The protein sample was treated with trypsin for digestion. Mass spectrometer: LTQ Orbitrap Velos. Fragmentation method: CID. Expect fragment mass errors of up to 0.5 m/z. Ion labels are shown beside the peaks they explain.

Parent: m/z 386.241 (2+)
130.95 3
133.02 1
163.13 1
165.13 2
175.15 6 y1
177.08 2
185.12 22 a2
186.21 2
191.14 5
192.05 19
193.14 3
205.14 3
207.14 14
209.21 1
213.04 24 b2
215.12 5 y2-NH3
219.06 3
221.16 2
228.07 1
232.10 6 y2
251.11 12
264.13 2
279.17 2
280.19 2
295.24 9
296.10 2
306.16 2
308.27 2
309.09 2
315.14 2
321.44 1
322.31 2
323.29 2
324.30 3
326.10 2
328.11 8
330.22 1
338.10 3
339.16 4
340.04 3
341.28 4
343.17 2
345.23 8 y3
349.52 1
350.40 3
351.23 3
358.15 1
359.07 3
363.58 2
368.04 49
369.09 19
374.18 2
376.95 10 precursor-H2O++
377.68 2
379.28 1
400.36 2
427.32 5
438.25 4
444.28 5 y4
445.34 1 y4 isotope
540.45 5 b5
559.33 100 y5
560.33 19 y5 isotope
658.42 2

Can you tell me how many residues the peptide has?
Residue count: 7.

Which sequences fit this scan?
LVDVLGR (confident, 99%)